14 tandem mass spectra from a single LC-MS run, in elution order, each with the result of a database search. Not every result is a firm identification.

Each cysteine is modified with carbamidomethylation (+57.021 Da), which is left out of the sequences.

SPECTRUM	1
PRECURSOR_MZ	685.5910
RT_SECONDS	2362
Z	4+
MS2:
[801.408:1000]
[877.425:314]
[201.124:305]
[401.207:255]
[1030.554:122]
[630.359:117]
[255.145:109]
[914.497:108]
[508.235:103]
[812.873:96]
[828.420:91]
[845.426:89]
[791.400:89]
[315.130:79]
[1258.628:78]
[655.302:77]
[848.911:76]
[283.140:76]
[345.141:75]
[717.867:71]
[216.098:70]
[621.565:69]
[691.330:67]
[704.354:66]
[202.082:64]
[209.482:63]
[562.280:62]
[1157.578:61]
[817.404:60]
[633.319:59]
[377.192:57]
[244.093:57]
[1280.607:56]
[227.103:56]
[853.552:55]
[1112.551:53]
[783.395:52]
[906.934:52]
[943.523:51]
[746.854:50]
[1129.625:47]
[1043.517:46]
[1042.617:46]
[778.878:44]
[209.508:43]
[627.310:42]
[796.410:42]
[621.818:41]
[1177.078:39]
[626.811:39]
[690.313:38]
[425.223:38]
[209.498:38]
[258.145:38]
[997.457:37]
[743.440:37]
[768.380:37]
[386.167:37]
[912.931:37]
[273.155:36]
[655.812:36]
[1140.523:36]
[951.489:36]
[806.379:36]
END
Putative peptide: TVGQEAVQIHGGM(ox)GVTNELPAAHMFK via the M+1 peak (0.99)
Assignments: 201.124 -> b2+, 216.098 -> int TN, 244.093 -> int NE, 258.145 -> b3+, 315.130 -> int GQE, 345.141 -> int TNE, 377.192 -> int PAAH, 386.167 -> int GQEA, 401.207 -> y7++, 425.223 -> y3+, 508.235 -> int PAAHM, 562.280 -> y4+, 633.319 -> y5+, 655.302 -> int PAAHMF, 691.330 -> b14++, 704.354 -> y6+, 801.408 -> y7+, 906.934 -> y17++, 912.931 -> b18++, 914.497 -> y8+, 1112.551 -> y21++, 1157.578 -> y10+, 1177.078 -> y22++, 1258.628 -> y11+

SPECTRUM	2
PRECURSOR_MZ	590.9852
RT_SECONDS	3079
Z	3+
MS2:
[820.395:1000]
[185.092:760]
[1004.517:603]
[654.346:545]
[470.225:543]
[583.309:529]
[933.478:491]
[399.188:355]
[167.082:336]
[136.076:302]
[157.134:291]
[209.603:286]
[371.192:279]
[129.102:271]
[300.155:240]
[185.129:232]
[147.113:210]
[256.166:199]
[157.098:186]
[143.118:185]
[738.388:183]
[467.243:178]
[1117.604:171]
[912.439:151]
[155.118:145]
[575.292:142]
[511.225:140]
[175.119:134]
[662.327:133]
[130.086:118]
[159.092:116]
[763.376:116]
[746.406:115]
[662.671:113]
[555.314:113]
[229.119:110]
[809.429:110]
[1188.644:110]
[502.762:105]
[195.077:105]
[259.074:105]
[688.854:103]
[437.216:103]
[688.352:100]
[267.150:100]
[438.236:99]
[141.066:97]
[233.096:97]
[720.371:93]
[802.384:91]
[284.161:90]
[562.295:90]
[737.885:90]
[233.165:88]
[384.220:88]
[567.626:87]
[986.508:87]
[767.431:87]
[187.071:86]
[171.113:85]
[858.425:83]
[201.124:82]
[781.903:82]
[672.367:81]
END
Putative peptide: (+26)-TGVDALAIAIGTSHGAYK (0.90)
Assignments: 129.102 -> y1-H2O+, 130.086 -> y1-NH3+, 136.076 -> imm Y, 143.118 -> int IG-CO, 147.113 -> y1+, 157.098 -> a2+, 157.134 -> int AL-CO, 167.082 -> b2-H2O+, 171.113 -> int IG, 185.092 -> b2+, 185.129 -> int AL, 187.071 -> int DA, 256.166 -> a3+, 284.161 -> b3+, 300.155 -> int DAL, 371.192 -> a4+, 399.188 -> b4+, 438.236 -> y4+, 467.243 -> y9++, 470.225 -> b5+, 502.762 -> y10++, 555.314 -> a6+, 575.292 -> y5+, 583.309 -> b6+, 654.346 -> b7+, 662.327 -> y6+, 763.376 -> y7+, 767.431 -> b8+, 802.384 -> y8-H2O+, 820.395 -> y8+, 933.478 -> y9+, 986.508 -> y10-H2O+, 1004.517 -> y10+, 1117.604 -> y11+, 1188.644 -> y12+

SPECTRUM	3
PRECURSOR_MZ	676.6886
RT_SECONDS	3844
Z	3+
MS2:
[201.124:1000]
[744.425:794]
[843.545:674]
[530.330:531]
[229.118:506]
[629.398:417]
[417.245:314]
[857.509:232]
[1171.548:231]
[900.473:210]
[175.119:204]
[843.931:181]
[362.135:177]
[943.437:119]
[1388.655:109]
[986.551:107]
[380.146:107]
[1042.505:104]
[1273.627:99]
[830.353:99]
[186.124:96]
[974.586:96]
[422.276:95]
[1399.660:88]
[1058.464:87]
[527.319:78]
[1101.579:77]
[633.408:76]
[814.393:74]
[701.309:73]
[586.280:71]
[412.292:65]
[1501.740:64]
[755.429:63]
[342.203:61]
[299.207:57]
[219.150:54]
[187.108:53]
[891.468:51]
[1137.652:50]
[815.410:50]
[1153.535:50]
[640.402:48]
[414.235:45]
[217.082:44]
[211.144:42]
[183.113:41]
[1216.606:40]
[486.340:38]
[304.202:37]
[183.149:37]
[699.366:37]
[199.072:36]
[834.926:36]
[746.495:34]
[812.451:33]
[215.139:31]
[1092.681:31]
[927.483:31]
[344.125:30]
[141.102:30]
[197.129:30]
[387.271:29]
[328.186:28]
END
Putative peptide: DLLGKLDGN(deam)DELDVLLER (0.99)
Assignments: 175.119 -> y1+, 186.124 -> int GK, 201.124 -> a2+, 229.118 -> b2+, 299.207 -> int LGK, 328.186 -> int LDV, 342.203 -> b3+, 412.292 -> int LLGK, 414.235 -> int GKLD, 417.245 -> y3+, 527.319 -> b5+, 530.330 -> y4+, 586.280 -> b11++, 629.398 -> y5+, 640.402 -> b6+, 744.425 -> y6+, 755.429 -> b7+, 812.451 -> b8+, 834.926 -> y15-H2O++, 843.931 -> y15++, 857.509 -> y7+, 891.468 -> y16-H2O++, 900.473 -> y16++, 927.483 -> b9+, 986.551 -> y8+, 1042.505 -> b10+, 1101.579 -> y9+, 1153.535 -> b11-H2O+, 1171.548 -> b11+, 1216.606 -> y10+, 1273.627 -> y11+, 1388.655 -> y12+, 1399.660 -> b13+, 1501.740 -> y13+

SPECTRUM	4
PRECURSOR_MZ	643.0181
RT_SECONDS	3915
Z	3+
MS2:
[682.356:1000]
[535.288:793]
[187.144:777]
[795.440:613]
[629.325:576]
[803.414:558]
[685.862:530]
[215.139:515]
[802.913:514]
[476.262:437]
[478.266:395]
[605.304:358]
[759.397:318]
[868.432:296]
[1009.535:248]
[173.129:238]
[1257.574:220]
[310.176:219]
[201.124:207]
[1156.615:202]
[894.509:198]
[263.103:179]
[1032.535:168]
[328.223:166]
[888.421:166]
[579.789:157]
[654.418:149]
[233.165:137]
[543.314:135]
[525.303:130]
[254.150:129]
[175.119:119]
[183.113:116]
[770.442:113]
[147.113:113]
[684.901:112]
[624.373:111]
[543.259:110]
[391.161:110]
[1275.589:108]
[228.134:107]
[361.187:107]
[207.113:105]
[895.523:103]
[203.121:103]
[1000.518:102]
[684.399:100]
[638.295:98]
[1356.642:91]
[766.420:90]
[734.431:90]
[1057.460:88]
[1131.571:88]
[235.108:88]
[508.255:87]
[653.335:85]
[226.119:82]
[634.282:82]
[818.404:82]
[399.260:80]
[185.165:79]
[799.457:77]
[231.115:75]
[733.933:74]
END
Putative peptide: TLLASGVQFDVLFGPAYK via the M+1 peak (0.99)
Assignments: 147.113 -> y1+, 187.144 -> a2+, 207.113 -> int AY-CO, 215.139 -> b2+, 226.119 -> int GPA, 228.134 -> int VQ, 235.108 -> int AY, 263.103 -> int FD, 310.176 -> y2+, 328.223 -> b3+, 391.161 -> int QFD, 399.260 -> b4+, 478.266 -> y4+, 525.303 -> b6-H2O+, 535.288 -> y5+, 543.314 -> b6+, 624.373 -> b7-H2O+, 682.356 -> y6+, 770.442 -> b8+, 795.440 -> y7+, 894.509 -> y8+, 1009.535 -> y9+, 1032.535 -> b10+

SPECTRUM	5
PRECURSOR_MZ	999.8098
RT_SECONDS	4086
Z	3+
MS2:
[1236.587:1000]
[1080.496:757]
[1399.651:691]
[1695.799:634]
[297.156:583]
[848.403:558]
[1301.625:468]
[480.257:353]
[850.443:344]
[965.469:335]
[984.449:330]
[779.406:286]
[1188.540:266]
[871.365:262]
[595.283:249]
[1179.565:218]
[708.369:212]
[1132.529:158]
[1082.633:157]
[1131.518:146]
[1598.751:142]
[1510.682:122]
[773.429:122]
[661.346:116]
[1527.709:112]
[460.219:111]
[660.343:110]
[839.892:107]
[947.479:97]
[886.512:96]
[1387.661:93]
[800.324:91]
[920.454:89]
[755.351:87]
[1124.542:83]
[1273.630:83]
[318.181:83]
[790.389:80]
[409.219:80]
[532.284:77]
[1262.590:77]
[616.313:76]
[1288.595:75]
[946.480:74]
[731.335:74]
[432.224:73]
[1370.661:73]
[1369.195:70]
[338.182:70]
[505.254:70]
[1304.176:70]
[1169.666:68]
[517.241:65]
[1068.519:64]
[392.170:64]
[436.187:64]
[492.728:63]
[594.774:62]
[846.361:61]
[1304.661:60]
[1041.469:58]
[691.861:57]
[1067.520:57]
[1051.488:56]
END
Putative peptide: M(ox)KDDFFALFGLPAQYGVDDAALDAAYR via the M+1 peak (0.99)
Assignments: 297.156 -> int PAQ, 318.181 -> int LFG, 338.182 -> y2+, 409.219 -> y3+, 436.187 -> b7++, 460.219 -> int PAQY, 480.257 -> y4+, 492.728 -> b8++, 517.241 -> int PAQYG, 594.774 -> b10++, 595.283 -> y5+, 616.313 -> int PAQYGV, 708.369 -> y6+, 755.351 -> y14-H2O++, 779.406 -> y7+, 790.389 -> b14-H2O++, 800.324 -> b6+, 839.892 -> y16-NH3++, 848.403 -> y16++, 850.443 -> y8+, 871.365 -> b7+, 920.454 -> b8-CH4SO+, 965.469 -> y9+, 984.449 -> b8+, 1067.520 -> b9-CH4SO+, 1068.519 -> b9-CH4SO+ isotope, 1080.496 -> y10+, 1124.542 -> b10-CH4SO+, 1131.518 -> b9+, 1132.529 -> b9+ isotope, 1179.565 -> y11+, 1188.540 -> b10+, 1236.587 -> y12+, 1273.630 -> a11+, 1301.625 -> b11+, 1399.651 -> y13+, 1510.682 -> y14-NH3+, 1527.709 -> y14+, 1598.751 -> y15+, 1695.799 -> y16+

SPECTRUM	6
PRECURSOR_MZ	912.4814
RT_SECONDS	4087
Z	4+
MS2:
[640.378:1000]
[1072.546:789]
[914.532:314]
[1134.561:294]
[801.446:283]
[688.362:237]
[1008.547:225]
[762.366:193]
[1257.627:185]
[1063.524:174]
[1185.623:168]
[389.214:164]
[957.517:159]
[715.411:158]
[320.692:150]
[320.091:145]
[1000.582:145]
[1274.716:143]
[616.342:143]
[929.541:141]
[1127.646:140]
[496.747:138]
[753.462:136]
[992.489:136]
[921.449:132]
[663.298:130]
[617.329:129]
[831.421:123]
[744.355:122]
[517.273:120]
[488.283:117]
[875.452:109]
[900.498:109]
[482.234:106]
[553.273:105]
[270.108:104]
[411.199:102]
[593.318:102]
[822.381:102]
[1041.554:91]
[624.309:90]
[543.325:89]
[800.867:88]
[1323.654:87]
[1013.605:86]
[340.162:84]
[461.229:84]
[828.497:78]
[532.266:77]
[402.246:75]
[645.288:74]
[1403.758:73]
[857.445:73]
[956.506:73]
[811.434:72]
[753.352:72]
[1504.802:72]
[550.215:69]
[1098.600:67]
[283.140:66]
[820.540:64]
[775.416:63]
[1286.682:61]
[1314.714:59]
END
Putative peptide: GTEFDLVIGESLVNFTGKPAIATTIN(deam)GM(ox)LPGPTLR (0.90)
Assignments: 270.108 -> b3-H2O+, 320.091 -> int N(deam)GM(ox), 320.692 -> y6++, 543.325 -> y5+, 550.215 -> b5+, 593.318 -> y11++, 640.378 -> y6+, 645.288 -> b6-H2O+, 663.298 -> b6+, 744.355 -> b7-H2O+, 753.462 -> y7+, 762.366 -> b7+, 857.445 -> b8-H2O+, 875.452 -> b8+, 900.498 -> y8+, 957.517 -> y9+, 1008.547 -> y10-CH4SO+, 1072.546 -> y10+, 1185.623 -> y11+, 1286.682 -> y12+

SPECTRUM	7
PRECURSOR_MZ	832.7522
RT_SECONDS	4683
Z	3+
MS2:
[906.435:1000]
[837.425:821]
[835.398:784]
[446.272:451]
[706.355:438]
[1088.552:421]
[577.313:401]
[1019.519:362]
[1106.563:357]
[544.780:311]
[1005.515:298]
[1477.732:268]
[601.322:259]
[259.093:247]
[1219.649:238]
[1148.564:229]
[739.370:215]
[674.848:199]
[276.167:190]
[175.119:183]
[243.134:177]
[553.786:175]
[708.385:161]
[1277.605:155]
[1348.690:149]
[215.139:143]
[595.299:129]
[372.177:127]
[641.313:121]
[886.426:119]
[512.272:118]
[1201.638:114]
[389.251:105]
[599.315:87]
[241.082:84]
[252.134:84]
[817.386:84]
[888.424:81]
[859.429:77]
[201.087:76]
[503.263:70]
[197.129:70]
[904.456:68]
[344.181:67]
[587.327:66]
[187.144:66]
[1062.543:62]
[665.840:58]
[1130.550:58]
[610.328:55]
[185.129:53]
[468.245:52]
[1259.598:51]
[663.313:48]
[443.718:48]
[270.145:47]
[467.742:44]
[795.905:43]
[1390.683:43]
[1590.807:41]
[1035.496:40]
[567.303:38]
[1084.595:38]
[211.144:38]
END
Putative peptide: not identified

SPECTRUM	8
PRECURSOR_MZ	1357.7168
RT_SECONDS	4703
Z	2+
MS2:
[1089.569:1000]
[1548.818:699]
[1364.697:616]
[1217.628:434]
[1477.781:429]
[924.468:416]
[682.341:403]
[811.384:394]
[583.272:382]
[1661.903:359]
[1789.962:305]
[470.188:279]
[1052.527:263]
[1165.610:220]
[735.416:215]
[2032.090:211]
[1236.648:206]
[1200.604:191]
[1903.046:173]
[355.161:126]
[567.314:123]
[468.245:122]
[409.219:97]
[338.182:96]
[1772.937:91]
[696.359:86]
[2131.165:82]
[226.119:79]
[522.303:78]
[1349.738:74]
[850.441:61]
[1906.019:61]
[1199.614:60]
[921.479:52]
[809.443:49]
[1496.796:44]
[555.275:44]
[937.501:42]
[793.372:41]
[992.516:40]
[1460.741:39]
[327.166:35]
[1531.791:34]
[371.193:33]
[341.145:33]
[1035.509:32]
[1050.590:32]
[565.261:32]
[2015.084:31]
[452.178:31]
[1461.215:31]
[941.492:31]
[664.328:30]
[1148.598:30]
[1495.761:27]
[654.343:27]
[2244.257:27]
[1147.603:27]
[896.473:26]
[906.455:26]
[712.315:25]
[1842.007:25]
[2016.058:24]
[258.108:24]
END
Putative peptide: DPQELVELQIALFQPAADNVLAYR via the M+1 peak (0.99)
Assignments: 226.119 -> int PQ, 258.108 -> int QE, 338.182 -> y2+, 341.145 -> b3+, 355.161 -> int PQE, 371.193 -> int QEL, 409.219 -> y3+, 452.178 -> b4-H2O+, 468.245 -> int PQEL, 470.188 -> b4+, 522.303 -> y4+, 555.275 -> a5+, 565.261 -> b5-H2O+, 567.314 -> int PQELV, 583.272 -> b5+, 654.343 -> a6+, 664.328 -> b6-H2O+, 682.341 -> b6+, 696.359 -> int PQELVE, 735.416 -> y6+, 793.372 -> b7-H2O+, 811.384 -> b7+, 850.441 -> y7+, 896.473 -> a8+, 906.455 -> b8-H2O+, 921.479 -> y8+, 924.468 -> b8+, 992.516 -> y9+, 1035.509 -> b9-NH3+, 1052.527 -> b9+, 1089.569 -> y10+, 1147.603 -> b10-H2O+, 1148.598 -> b10-H2O+ isotope, 1165.610 -> b10+, 1199.614 -> y11-H2O+, 1200.604 -> y11-NH3+, 1217.628 -> y11+, 1236.648 -> b11+, 1349.738 -> b12+, 1364.697 -> y12+, 1460.741 -> y13-NH3+, 1477.781 -> y13+, 1496.796 -> b13+, 1531.791 -> y14-NH3+, 1548.818 -> y14+, 1661.903 -> y15+, 1772.937 -> y16-NH3+, 1789.962 -> y16+, 1903.046 -> y17+, 2032.090 -> y18+, 2131.165 -> y19+, 2244.257 -> y20+

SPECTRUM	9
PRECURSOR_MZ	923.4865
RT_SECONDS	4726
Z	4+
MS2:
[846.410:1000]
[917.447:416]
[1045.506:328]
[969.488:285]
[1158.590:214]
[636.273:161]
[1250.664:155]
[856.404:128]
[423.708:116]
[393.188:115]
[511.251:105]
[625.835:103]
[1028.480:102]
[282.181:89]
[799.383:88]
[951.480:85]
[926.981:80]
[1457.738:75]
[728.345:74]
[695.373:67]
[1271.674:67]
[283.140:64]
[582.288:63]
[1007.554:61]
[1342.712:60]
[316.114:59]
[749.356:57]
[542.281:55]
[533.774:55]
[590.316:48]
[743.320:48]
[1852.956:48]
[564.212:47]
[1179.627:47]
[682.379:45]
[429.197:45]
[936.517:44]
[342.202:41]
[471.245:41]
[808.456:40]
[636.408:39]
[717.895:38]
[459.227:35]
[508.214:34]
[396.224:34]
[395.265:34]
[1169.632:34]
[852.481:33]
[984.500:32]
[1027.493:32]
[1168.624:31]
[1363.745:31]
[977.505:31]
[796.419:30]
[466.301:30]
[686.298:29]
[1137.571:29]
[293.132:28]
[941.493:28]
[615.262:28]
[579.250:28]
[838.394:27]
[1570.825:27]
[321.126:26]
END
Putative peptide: LIDEAGEAGLPLAIATTTTPANLDALLQAPLGADW(diox)R (0.90)
Assignments: 282.181 -> int PLA, 283.140 -> int PAN, 316.114 -> int DEA, 342.202 -> b3+, 393.188 -> y2+, 395.265 -> int LPLA, 396.224 -> int PANL, 423.708 -> y7++, 429.197 -> int IDEA, 459.227 -> y8++, 466.301 -> int PLAIA, 471.245 -> b4+, 508.214 -> y3+, 511.251 -> int PANLD, 542.281 -> b5+, 579.250 -> y4+, 582.288 -> int PANLDA, 636.273 -> y5+, 728.345 -> b7+, 749.356 -> y6+, 799.383 -> b8+, 838.394 -> b9-H2O+, 846.410 -> y7+, 856.404 -> b9+, 917.447 -> y8+, 926.981 -> y17++, 941.493 -> a10+, 951.480 -> b10-H2O+, 969.488 -> b10+, 977.505 -> y18++, 1027.493 -> y9-H2O+, 1028.480 -> y9-NH3+, 1045.506 -> y9+, 1158.590 -> y10+, 1179.627 -> b12+, 1250.664 -> b13+, 1271.674 -> y11+, 1342.712 -> y12+, 1363.745 -> b14+, 1457.738 -> y13+, 1570.825 -> y14+, 1852.956 -> y17+

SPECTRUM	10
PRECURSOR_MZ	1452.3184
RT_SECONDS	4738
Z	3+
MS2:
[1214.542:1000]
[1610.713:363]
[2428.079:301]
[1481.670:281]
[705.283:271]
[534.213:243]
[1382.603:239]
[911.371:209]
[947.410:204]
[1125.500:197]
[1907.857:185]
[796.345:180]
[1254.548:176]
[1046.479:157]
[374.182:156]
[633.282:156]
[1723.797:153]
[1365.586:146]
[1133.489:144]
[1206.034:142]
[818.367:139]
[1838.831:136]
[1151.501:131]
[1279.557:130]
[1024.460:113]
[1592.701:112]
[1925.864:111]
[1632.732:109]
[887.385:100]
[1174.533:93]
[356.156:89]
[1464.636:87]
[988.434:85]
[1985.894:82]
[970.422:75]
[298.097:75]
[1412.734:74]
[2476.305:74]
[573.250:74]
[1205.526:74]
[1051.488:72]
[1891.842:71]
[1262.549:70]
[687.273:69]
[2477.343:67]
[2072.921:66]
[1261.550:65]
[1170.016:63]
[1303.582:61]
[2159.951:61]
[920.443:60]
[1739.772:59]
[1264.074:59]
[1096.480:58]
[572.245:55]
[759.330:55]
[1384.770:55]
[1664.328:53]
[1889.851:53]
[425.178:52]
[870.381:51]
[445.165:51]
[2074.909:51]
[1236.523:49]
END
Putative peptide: LAGSEDWQTYGAGQQFSVPGNSSFDIEVQETLDYVCHFA via the M+2 peak (0.99)
Assignments: 298.097 -> int CH, 356.156 -> int PGNS, 374.182 -> y3+, 445.165 -> int CHF, 534.213 -> y4+, 573.250 -> b6+, 633.282 -> y5+, 759.330 -> b7+, 796.345 -> y6+, 887.385 -> b8+, 911.371 -> y7+, 970.422 -> b9-H2O+, 988.434 -> b9+, 1024.460 -> y8+, 1125.500 -> y9+, 1133.489 -> b10-H2O+, 1151.501 -> b10+, 1205.526 -> y21-H2O++, 1206.034 -> y21-NH3++, 1214.542 -> y21++, 1236.523 -> y10-H2O+, 1254.548 -> y10+, 1261.550 -> b12-H2O+, 1262.549 -> b12-H2O+ isotope, 1264.074 -> y22++, 1279.557 -> b12+, 1365.586 -> y11-NH3+, 1382.603 -> y11+, 1464.636 -> b14+, 1481.670 -> y12+, 1592.701 -> b15+, 1610.713 -> y13+, 1723.797 -> y14+, 1739.772 -> b16+, 1838.831 -> y15+, 1907.857 -> b18-H2O+, 1925.864 -> b18+, 1985.894 -> y16+, 2072.921 -> y17+, 2159.951 -> y18+, 2428.079 -> y21+

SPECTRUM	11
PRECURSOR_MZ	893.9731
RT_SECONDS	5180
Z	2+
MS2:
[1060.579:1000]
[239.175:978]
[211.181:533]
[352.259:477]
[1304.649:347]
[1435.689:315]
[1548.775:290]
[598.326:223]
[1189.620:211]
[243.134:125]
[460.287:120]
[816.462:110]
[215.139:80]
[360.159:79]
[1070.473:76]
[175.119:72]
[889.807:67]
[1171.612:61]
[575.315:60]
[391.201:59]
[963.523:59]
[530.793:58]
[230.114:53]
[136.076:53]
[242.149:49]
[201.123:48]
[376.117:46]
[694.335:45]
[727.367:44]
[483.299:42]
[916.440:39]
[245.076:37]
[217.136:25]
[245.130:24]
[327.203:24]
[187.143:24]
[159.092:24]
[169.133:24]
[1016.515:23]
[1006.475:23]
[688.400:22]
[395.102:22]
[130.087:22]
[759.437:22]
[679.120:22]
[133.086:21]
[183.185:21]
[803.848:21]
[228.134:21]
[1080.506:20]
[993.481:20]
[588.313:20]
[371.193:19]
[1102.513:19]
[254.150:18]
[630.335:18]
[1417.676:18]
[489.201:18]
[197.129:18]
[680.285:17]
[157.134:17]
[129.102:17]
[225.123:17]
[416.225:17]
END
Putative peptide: (+26)-VLLMDEPFGALDALTR (0.90)
Assignments: 175.119 -> y1+, 187.143 -> int LT-CO, 197.129 -> int LT-H2O, 211.181 -> a2+, 215.139 -> int LT, 217.136 -> int LM-CO, 239.175 -> b2+, 242.149 -> int GAL, 245.076 -> int DE, 245.130 -> int LM, 352.259 -> b3+, 360.159 -> int LMD, 371.193 -> int ALDA, 376.117 -> int MDE, 460.287 -> y4+, 483.299 -> b4+, 489.201 -> int LMDE, 530.793 -> y10++, 575.315 -> y5+, 598.326 -> b5+, 688.400 -> y6+, 727.367 -> b6+, 759.437 -> y7+, 816.462 -> y8+, 963.523 -> y9+, 1060.579 -> y10+, 1171.612 -> y11-H2O+, 1189.620 -> y11+, 1304.649 -> y12+, 1417.676 -> y13-H2O+, 1435.689 -> y13+, 1548.775 -> y14+

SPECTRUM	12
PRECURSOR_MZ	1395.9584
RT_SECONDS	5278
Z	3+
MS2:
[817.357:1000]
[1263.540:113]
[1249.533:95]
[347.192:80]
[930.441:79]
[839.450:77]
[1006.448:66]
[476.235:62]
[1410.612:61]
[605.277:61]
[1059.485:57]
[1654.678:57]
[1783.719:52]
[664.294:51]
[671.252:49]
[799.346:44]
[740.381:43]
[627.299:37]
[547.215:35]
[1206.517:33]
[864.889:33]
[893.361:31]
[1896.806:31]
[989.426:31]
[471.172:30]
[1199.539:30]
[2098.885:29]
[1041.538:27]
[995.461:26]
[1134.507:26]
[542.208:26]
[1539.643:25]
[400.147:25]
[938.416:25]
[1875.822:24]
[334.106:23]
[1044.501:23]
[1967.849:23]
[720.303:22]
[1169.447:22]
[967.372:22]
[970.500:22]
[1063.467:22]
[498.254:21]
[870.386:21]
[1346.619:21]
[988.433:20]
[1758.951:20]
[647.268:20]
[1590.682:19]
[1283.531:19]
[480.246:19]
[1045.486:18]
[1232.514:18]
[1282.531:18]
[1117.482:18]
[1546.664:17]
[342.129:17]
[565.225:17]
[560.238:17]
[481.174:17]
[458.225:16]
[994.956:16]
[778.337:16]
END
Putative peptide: NESSFVNDLGADS(-h2o)LDTVELVMALEDEFGM(ox)EIPDEEAEK (0.45); NESSFVNDLGADSLD(-h2o)TVELVMALEDEFGM(ox)EIPDEEAEK (0.35); NESSFVNDLGADSLDT(-h2o)VELVMALEDEFGM(ox)EIPDEEAEK (0.05)
Assignments for the leading candidate: 334.106 -> int GM(ox)E, 342.129 -> int PDE, 347.192 -> y3+, 400.147 -> b4-H2O+, 458.225 -> y4-H2O+, 471.172 -> int PDEE, 476.235 -> y4+, 481.174 -> int EFGM(ox), 542.208 -> int PDEEA, 547.215 -> b5-H2O+, 565.225 -> b5+, 605.277 -> y5+, 647.268 -> b6-NH3+, 664.294 -> b6+, 671.252 -> int PDEEAE, 720.303 -> y6+, 778.337 -> b7+, 799.346 -> y7-H2O+, 817.357 -> y7+, 893.361 -> b8+, 930.441 -> y8+, 988.433 -> b9-H2O+, 989.426 -> b9-NH3+, 1006.448 -> b9+, 1059.485 -> y9+, 1063.467 -> b10+, 1117.482 -> b11-NH3+, 1134.507 -> b11+, 1199.539 -> y11-CH4SO+, 1206.517 -> y10+, 1232.514 -> b12-NH3+, 1249.533 -> b12+, 1263.540 -> y11+, 1346.619 -> y12-CH4SO+, 1410.612 -> y12+, 1539.643 -> y13+, 1546.664 -> b15+, 1590.682 -> y14-CH4SO+, 1654.678 -> y14+, 1783.719 -> y15+, 1875.822 -> b18+, 1896.806 -> y16+, 1967.849 -> y17+, 2098.885 -> y18+

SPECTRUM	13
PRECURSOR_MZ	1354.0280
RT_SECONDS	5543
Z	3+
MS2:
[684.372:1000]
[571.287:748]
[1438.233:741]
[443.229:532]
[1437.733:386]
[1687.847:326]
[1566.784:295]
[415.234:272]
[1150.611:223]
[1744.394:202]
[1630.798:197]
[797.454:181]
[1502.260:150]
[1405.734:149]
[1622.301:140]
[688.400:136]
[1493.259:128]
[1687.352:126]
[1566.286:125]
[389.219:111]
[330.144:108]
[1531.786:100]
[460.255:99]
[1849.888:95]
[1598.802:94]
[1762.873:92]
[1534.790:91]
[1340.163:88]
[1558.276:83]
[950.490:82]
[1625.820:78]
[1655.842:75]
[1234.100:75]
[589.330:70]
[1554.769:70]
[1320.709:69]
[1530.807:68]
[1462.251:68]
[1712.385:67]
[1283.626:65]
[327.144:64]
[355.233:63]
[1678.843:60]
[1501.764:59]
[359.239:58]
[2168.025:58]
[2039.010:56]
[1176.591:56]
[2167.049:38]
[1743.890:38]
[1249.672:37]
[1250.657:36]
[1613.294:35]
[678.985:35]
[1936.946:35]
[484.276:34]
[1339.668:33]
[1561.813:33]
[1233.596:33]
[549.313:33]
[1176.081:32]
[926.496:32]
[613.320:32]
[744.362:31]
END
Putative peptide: QAFLQ(deam)LLEEQPVLVDAIETSSHASMAVSIFDVTEALR via the M+1 peak (0.60); Q(deam)AFLQLLEEQPVLVDAIETSSHASMAVSIFDVTEALR via the M+1 peak (0.25)
Assignments for the leading candidate: 330.144 -> b3-NH3+, 359.239 -> y3+, 443.229 -> b4-NH3+, 460.255 -> b4+, 571.287 -> b5-H2O+, 589.330 -> y5+, 684.372 -> b6-H2O+, 688.400 -> y6+, 797.454 -> b7-H2O+, 926.496 -> b8-H2O+, 950.490 -> y8+, 1150.611 -> y10+, 1249.672 -> y11+, 1320.709 -> y12+, 1558.276 -> y29++

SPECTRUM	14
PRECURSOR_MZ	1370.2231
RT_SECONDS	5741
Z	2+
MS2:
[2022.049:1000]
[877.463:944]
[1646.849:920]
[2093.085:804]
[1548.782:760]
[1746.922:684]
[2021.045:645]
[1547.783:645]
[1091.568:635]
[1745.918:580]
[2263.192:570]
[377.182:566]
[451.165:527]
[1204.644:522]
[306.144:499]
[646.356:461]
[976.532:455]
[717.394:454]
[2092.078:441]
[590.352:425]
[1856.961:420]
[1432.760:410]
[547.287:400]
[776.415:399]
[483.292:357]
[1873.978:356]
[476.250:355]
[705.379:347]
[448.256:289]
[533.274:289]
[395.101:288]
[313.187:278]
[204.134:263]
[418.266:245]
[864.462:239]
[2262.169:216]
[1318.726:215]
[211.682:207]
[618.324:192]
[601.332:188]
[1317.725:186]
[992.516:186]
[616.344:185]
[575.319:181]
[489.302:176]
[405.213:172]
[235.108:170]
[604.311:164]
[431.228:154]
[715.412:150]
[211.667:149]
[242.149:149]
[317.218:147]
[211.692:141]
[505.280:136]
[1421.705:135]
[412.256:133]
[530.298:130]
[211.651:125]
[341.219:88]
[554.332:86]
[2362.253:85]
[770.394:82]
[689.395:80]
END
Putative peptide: YAAAVGLAFQVVDDILDVTADTATLGK via the M+2 peak (0.99)
Assignments: 204.134 -> y2+, 235.108 -> b2+, 242.149 -> int AAV, 306.144 -> b3+, 313.187 -> int AAAV, 317.218 -> y3+, 341.219 -> int AVGL, 377.182 -> b4+, 418.266 -> y4+, 448.256 -> a5+, 476.250 -> b5+, 489.302 -> y5+, 505.280 -> a6+, 533.274 -> b6+, 590.352 -> y6+, 646.356 -> b7+, 689.395 -> a8+, 705.379 -> y7+, 717.394 -> b8+, 776.415 -> y8+, 864.462 -> b9+, 877.463 -> y9+, 976.532 -> y10+, 992.516 -> b10+, 1204.644 -> y12+, 1317.725 -> y13+, 1318.726 -> y13+ isotope, 1432.760 -> y14+, 1547.783 -> y15+, 1548.782 -> y15+ isotope, 1745.918 -> y17+, 1746.922 -> y17+ isotope, 1856.961 -> y18-NH3+, 1873.978 -> y18+, 2021.045 -> y19+, 2022.049 -> y19+ isotope, 2092.078 -> y20+, 2093.085 -> y20+ isotope, 2262.169 -> y22+

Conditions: Species of origin: Cupriavidus necator H16. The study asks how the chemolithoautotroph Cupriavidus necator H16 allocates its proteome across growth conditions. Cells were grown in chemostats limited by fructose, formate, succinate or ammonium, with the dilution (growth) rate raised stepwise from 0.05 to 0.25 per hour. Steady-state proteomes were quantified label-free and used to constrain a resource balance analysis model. Conditions of this sample: strain: H16 (DSM 428); genome: GCA_000009285.2; material: whole cells; setting: chemostat steady state; medium: minimal medium, ammonium limitation (fructose carbon source); dilution rate: 0.25 per hour. The peptides come from proteins digested with trypsin. Acquisition: HCD on Q Exactive HF.